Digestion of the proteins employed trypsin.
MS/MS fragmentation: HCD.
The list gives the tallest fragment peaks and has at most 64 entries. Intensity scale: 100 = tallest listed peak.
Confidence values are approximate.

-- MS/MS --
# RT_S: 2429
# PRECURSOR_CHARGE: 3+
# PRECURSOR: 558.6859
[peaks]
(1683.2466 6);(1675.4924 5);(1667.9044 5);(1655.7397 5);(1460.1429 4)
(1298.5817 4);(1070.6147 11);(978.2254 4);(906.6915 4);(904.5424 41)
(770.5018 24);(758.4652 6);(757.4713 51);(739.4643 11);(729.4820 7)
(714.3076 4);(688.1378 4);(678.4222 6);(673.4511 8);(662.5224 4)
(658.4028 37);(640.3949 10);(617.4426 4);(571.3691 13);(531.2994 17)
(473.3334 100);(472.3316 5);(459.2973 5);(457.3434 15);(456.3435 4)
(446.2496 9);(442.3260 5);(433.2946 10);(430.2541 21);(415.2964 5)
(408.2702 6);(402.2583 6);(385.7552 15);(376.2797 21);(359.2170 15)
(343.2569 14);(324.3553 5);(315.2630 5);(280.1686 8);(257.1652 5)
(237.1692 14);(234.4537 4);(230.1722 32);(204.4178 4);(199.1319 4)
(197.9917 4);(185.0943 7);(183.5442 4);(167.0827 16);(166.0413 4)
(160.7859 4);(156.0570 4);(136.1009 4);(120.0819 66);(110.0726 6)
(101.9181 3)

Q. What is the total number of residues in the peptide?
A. 11 amino acid residues.

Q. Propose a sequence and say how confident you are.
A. (tmt)-IVESVFPSLPK(tmt) (confidence 0.99)

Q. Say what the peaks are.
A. {"376.2797": "y1", "473.3334": "y2", "237.1692": "y2²⁺", "673.4511": "y4", "770.5018": "y5", "385.7552": "y5²⁺", "343.2569": "b1", "442.3260": "b2", "571.3691": "b3", "658.4028": "b4", "757.4713": "b5", "904.5424": "b6", "640.3949": "b4-H2O", "739.4643": "b5-H2O", "1070.6147": "b8-H2O", "315.2630": "a1", "167.0827": "internal PS-H2O", "185.0943": "internal PS", "120.0819": "immonium F", "230.1722": "whole tag"}